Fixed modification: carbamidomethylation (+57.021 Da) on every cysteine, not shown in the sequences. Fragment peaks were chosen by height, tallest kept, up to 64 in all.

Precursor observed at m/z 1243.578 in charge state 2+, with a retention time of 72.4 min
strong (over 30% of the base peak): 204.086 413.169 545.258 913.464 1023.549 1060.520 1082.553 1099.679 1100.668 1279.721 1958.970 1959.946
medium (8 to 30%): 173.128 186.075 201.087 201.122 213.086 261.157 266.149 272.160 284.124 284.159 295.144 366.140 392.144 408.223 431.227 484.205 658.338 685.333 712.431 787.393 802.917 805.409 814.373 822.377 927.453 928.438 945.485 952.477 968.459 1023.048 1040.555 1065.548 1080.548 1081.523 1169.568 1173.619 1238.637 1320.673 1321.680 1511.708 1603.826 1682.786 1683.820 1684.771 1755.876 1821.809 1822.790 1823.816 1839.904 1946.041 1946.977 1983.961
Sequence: YLGN[Glycan:HexNAc2Hex2]ATAIFFLPDEGK
Certainty: 0.90
Calculated mass: 2485.1523 Da
Share of listed intensity explained: 26%
Bond coverage: 5 of 15
Order taken from the database: Y1-A7, P12-K16
Marked peaks:
y5: 545.26
y6: 658.34
y7: 805.41
y8: 952.48
y9: 1065.55
b8-NH3: 787.39
b10-H2O: 1080.55
b10-NH3: 1081.52
HexNAc-H2O: 186.08
HexNAc: 204.09
HexHexNAc: 366.14
Y0: 1755.88
Y1: 1958.97

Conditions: The sample comes from Homo sapiens. Sample conditions: material: saliva. Digestion was done with trypsin. How were the spectra acquired? On Q Exactive, using HCD.